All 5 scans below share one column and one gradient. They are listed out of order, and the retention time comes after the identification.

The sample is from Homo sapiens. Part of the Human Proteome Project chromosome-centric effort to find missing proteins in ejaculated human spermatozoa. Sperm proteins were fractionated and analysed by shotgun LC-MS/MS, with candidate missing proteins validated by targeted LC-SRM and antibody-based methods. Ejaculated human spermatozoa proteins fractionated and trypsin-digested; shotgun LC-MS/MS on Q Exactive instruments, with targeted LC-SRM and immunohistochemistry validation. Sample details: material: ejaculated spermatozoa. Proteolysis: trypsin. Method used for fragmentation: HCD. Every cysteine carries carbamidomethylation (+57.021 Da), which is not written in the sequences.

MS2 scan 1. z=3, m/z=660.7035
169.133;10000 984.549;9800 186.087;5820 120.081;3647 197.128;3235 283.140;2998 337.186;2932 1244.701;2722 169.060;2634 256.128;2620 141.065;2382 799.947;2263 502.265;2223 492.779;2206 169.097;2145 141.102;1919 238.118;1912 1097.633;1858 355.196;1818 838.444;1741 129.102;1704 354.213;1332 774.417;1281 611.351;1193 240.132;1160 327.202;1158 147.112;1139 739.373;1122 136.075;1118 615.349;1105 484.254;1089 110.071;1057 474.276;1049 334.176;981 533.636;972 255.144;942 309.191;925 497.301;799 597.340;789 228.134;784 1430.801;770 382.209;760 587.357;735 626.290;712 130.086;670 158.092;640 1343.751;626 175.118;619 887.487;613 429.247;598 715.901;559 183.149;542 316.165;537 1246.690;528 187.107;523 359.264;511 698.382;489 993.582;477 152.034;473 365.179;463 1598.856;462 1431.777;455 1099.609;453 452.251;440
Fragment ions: 169.133 int(PV-CO), 984.549 y8, 186.087 b2, 120.081 Imm-F, 197.128 int(PV), 283.140 b3, 1244.701 y10, 169.060 b2-NH3, 256.128 int(PAS), 799.947 y14²⁺, 502.265 int(PASVF), 492.779 y8²⁺, 169.097 int(PA), 141.102 int(PA-CO), 238.118 int(PAS-H2O), 1097.633 y9, 355.196 int(VPAS), 129.102 y1-H2O, 354.213 a4, 774.417 y6, 611.351 y5, 147.112 y1, 739.373 int(PLYHDL), 136.075 Imm-Y, 615.349 int(PASVFL), 110.071 Imm-H, 334.176 int(SVF), 255.144 a3, 1430.801 y12, 382.209 b4, 626.290 int(PLYHD), 130.086 y1-NH3, 158.092 a2, 715.901 y12²⁺, 316.165 int(SVF-H2O), 187.107 int(SV), 359.264 y3, 365.179 b4-NH3, 452.251 int(PVPAS)
Matches:
#1 ANPVPASVFLPLYHDLVK, almost certain
Elution time: 71.8 minutes

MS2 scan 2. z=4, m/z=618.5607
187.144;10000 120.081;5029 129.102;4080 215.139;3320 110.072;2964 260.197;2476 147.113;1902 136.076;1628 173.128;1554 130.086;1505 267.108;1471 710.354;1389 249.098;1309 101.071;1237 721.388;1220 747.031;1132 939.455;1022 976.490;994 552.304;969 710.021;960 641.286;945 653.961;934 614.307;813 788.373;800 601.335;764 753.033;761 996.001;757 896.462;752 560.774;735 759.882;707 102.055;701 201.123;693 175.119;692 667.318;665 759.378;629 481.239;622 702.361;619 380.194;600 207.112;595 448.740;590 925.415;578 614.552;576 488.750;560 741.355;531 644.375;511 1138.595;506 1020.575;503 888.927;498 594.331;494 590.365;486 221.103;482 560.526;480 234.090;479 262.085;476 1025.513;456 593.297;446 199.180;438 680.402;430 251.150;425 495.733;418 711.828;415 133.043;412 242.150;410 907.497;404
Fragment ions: 187.144 a2, 129.102 y1-H2O, 215.139 b2, 110.072 Imm-H, 260.197 y2, 147.113 y1, 136.076 Imm-Y, 130.086 y1-NH3, 267.108 int(EH), 710.354 y17³⁺ 13C, 249.098 int(EH-H2O), 101.071 Imm-Q, 939.455 y15²⁺, 552.304 y4, 710.021 y17³⁺, 614.307 prec-NH3⁴⁺, 788.373 b13²⁺, 753.033 y18³⁺, 996.001 y16²⁺, 896.462 y7, 759.882 y12²⁺ 13C, 102.055 Imm-E, 667.318 b11²⁺, 759.378 y12²⁺, 481.239 b4, 702.361 y11²⁺, 380.194 int(IEH), 448.740 y7²⁺, 1138.595 y9, 888.927 y14²⁺, 594.331 b5, 234.090 int(TC-CO), 262.085 int(TC), 1025.513 y8, 593.297 y19⁴⁺, 680.402 y5, 251.150 int(HL), 133.043 Imm-C(cam), 242.150 int(QL)
Matches:
#1 TIEHLTCVNHQLESEKYELK, almost certain
Elution time: 40.5 minutes

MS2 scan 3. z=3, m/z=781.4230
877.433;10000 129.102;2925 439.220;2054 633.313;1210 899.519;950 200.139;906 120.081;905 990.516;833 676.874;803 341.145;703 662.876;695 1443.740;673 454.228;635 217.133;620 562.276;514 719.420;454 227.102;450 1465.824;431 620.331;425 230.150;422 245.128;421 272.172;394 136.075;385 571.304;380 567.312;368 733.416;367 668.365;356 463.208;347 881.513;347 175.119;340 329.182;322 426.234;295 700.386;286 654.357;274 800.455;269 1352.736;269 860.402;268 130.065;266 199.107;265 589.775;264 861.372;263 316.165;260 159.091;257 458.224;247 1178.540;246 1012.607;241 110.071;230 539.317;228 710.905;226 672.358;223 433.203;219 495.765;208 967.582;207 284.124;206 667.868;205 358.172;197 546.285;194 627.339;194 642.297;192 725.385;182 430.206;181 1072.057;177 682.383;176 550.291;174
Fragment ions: 877.433 y7, 439.220 y7²⁺, 633.313 y5, 899.519 b8, 200.139 b2, 120.081 Imm-F, 990.516 y8, 676.874 b12²⁺, 341.145 int(PEN), 1443.740 y12, 454.228 int(PENL), 217.133 int(PF-CO), 562.276 y4, 227.102 int(PE), 1465.824 b13, 620.331 b11²⁺, 230.150 int(TK), 245.128 int(PF), 571.304 b5, 567.312 int(PENLL), 733.416 b13²⁺, 668.365 b12-NH3²⁺, 463.208 y3, 881.513 b8-H2O, 175.119 y1, 329.182 b3, 800.455 b7, 1352.736 b12, 860.402 y7-NH3, 199.107 int(PE-CO), 316.165 int(PFA), 458.224 b4, 672.358 b6, 495.765 y8²⁺, 667.868 b12-H2O²⁺, 1072.057 y18²⁺
Matches:
#1 AKEEITKVPENLLPFAVQCR, almost certain
Elution time: 59.7 minutes

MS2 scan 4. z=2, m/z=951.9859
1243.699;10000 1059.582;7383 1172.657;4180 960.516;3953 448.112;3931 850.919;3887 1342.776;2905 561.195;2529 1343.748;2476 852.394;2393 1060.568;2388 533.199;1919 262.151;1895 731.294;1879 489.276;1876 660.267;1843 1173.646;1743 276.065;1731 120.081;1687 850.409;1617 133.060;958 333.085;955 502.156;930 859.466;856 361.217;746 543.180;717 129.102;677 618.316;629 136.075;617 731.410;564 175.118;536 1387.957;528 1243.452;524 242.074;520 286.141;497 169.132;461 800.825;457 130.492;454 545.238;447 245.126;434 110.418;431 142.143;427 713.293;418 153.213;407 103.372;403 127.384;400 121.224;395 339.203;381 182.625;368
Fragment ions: 1243.699 y11, 1059.582 y9, 1172.657 y10, 960.516 y8, 448.112 b4, 1342.776 y12, 561.195 b5, 533.199 a5, 262.151 y2, 731.294 b7, 489.276 y4, 660.267 b6, 276.065 b2, 333.085 b3, 859.466 y7, 361.217 y3, 543.180 b5-H2O, 618.316 y5, 731.410 y6, 175.118 y1, 286.141 int(GDL), 245.126 y2-NH3, 713.293 b7-H2O
Matches:
#1 DCGDLVAIVTQLEQVSR, almost certain
Elution time: 77.4 minutes

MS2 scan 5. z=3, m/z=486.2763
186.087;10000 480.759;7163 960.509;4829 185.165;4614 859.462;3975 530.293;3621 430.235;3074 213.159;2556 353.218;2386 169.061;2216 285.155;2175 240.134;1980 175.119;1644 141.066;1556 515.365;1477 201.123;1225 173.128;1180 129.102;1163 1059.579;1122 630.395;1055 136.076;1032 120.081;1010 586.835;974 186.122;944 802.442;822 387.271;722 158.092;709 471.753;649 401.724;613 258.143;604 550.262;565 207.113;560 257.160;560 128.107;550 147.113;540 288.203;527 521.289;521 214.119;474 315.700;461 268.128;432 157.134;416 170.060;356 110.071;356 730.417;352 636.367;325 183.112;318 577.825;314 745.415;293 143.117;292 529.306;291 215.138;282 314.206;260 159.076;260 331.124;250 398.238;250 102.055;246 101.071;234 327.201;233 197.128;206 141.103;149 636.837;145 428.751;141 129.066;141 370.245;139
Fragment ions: 186.087 b2, 480.759 y9²⁺, 960.509 y9, 185.165 int(VI-CO), 859.462 y8, 530.293 y10²⁺, 430.235 y8²⁺, 213.159 int(VI), 169.061 b2-NH3, 285.155 b3, 240.134 int(VTG-H2O), 175.119 y1, 141.066 int(TG-H2O), 515.365 y4, 201.123 int(VT), 173.128 int(VT-CO), 1059.579 y10, 630.395 y5, 586.835 y11²⁺, 186.122 int(NV-CO), 802.442 y7, 387.271 y3, 158.092 a2, 471.753 y9-H2O²⁺, 401.724 y7²⁺, 258.143 int(VTG), 257.160 a3, 288.203 y2, 521.289 y10-H2O²⁺, 214.119 int(NV), 315.700 y5²⁺, 268.128 b3-NH3, 636.367 y12²⁺, 183.112 int(VT-H2O), 577.825 y11-H2O²⁺, 745.415 y6, 314.206 int(IVT), 159.076 int(TG), 331.124 int(TGGD), 398.238 b4, 327.201 int(NVI), 370.245 y3-NH3
Matches:
#1 ANVIVTGGDDKVIR, almost certain
Elution time: 32.7 minutes